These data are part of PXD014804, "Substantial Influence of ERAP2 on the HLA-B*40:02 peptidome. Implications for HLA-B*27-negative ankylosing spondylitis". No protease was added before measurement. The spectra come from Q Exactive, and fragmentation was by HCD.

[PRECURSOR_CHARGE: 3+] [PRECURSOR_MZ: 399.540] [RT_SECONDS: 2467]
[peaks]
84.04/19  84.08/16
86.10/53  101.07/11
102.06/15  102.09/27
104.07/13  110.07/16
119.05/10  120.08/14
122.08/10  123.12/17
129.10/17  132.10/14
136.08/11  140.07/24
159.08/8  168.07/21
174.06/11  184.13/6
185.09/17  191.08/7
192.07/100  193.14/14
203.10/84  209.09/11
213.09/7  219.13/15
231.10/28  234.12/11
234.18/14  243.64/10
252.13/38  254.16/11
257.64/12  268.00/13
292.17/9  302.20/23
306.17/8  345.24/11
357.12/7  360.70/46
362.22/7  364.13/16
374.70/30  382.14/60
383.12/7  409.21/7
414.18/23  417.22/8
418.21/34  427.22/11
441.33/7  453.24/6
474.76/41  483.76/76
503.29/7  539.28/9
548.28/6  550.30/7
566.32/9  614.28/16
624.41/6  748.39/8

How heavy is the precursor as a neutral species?
Mass (neutral) 1195.598 Da, computed as (m/z − 1.00728) × 3.

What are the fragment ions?
m/z 132.10: y1 +L
m/z 219.13: y2 +S
m/z 453.24: y4 +PH
m/z 550.30: y5 +P
m/z 483.76: y8^2 +PRY
m/z 548.28: y9^2 +E
m/z 231.10: b2 +TE
m/z 474.76: y8-H2O^2
m/z 539.28: y9-H2O^2
m/z 213.09: b2-H2O
m/z 203.10: a2
m/z 417.22: internal PRY
m/z 748.39: internal PRYPPH
m/z 84.04: imm. E-H2O
m/z 86.10: imm. L/I
m/z 102.06: imm. E
m/z 110.07: imm. H
m/z 136.08: imm. Y

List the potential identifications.
TEPRYPPHSL
Conf.: 99%

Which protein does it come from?
Nuclear receptor corepressor 2 (NCOR2, Q9Y618), residues 15 to 24.

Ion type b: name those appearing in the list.
b2.